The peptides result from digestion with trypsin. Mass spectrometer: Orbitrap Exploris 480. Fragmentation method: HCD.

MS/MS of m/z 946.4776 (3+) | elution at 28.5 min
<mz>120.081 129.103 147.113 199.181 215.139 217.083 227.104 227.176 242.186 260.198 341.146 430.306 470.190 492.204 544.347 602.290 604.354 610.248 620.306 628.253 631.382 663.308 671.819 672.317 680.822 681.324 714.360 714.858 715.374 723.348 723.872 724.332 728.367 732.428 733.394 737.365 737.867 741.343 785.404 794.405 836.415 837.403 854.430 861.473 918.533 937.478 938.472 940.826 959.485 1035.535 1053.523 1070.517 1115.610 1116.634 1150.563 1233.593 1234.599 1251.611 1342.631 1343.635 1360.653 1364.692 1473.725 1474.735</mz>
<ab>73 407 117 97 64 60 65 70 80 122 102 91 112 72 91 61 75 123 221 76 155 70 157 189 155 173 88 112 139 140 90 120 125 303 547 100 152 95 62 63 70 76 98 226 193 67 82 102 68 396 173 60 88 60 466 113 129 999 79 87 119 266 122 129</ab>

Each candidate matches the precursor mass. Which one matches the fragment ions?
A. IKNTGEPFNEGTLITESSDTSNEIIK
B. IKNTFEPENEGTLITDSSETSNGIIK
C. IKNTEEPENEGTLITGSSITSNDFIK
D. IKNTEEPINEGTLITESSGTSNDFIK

The peptide is IKNTFEPENEGTLITDSSETSNGIIK (B). Looking at matched b and y ions, we get 4 for A, 19 for B, 6 for C and 4 for D.

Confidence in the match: confident, 99%
Matched peaks: 147.113 -> y1+ +K; 260.198 -> y2+ +I; 430.306 -> y4+ +GI; 544.347 -> y5+ +N; 631.382 -> y6+ +S; 732.428 -> y7+ +T; 861.473 -> y8+ +E; 1035.535 -> y10+ +SS; 1150.563 -> y11+ +D; 1251.611 -> y12+ +T; 1364.692 -> y13+ +I; 242.186 -> b2+ +IK; 604.354 -> b5+ +NTF; 733.394 -> b6+ +E; 959.485 -> b8+ +PE; 1360.653 -> b12+; 680.822 -> b12++; 1473.725 -> b13+ +L; 737.365 -> b13++; 129.103 -> y1-H2O+; 1233.593 -> y12-H2O+; 1234.599 -> y12-NH3+; 715.374 -> b6-H2O+; 1342.631 -> b12-H2O+; 1343.635 -> b12-NH3+; 671.819 -> b12-H2O++; 672.317 -> b12-NH3++; 728.367 -> b13-H2O++; 785.404 -> b14-NH3++; 199.181 -> int(LI-CO); 215.139 -> int(TL); 217.083 -> int(TD); 227.104 -> int(EP); 227.176 -> int(LI); 341.146 -> int(PEN); 470.190 -> int(EPEN); 120.081 -> imm F; 681.324 -> b12++ isotope; 737.867 -> b13++ isotope; 1474.735 -> b13+ isotope